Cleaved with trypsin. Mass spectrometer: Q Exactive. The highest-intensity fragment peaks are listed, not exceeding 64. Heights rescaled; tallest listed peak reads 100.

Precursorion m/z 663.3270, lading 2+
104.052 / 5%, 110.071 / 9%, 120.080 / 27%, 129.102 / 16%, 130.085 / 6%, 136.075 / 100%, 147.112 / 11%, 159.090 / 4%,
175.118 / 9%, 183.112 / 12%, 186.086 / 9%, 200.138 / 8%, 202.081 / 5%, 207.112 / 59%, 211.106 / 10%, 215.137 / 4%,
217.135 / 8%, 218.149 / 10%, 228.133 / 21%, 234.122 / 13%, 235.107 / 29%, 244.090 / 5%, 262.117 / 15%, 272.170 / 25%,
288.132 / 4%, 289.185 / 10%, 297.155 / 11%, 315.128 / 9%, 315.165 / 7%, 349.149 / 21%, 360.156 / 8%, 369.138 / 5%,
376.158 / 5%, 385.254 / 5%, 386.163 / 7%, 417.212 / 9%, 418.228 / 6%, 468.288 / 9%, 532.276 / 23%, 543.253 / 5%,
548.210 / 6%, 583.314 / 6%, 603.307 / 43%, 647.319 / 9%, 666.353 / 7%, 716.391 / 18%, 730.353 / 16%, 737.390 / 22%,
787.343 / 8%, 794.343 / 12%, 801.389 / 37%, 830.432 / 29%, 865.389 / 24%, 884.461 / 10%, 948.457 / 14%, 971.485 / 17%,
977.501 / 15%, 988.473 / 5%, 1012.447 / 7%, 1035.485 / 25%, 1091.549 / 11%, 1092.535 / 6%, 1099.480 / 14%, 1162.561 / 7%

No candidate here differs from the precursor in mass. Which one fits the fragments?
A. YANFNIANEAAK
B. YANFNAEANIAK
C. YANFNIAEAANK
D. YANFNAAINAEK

Candidate A: YANFNIANEAAK.

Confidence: 0.99
Identified fragments: F immonium (120.080), y1-18 (129.102), y1-17 (130.085), Y immonium (136.075), y1 (147.112), int AN (186.086), y2-18 (200.138), a2 (207.112), y2 (218.149), int NF-28 (234.122), b2 (235.107), int NE (244.090), int NF (262.117), y3 (289.185), int ANE (315.128), b3 (349.149), int NFN (376.158), int ANEA (386.163), y4 (418.228), y5 (532.276), y6 (603.307), y7 (716.391), y8 (830.432), y9 (977.501), y10 (1091.549)
Probable co-eluting peptide: LNSFAM[+15.9949]DM[+15.9949]IPR [z=2] - y1 (175.118), b2 (228.133), y2 (272.170), b3 (315.165), y3 (385.254), y5 (647.319), y7 (865.389), y9 (1099.480)